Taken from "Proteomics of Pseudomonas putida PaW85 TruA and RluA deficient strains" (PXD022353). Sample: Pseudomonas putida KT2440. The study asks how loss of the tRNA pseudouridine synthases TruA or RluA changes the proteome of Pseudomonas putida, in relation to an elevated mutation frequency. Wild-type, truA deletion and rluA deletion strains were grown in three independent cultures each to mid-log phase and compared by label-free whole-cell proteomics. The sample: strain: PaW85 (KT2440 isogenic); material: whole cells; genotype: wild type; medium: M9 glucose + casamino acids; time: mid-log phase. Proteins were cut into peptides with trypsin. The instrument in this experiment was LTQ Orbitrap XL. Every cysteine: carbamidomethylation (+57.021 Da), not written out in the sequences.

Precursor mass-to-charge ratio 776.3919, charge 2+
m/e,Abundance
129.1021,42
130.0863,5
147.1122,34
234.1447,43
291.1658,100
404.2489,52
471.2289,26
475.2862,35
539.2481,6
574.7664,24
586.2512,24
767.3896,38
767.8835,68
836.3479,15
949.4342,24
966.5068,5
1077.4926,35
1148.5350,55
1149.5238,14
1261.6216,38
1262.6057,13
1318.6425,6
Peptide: RAQDDYSLQALGSK (near certain, 99%)
Mass error: +0.2 ppm
Backbone bonds with an ion: 9 of 13
Protein: Glycosyl transferase (PP_1786, Q88LZ0)
Measured neutral mass: 1550.769 Da
Order taken from the database: R1-D4, Y6-S7
Annotated peaks: 291.1658 y3; 767.8835 precursor-NH3++; 1148.5350 b10; 404.2489 y4; 234.1447 y2; 129.1021 y1-H2O; 1261.6216 b11; 767.3896 precursor-H2O++; 475.2862 y5; 1077.4926 b9; 147.1122 y1; 471.2289 b4; 574.7664 b10++; 586.2512 b5; 949.4342 b8; 836.3479 b7; 1318.6425 b12; 539.2481 b9++; 966.5068 y9; 130.0863 y1-NH3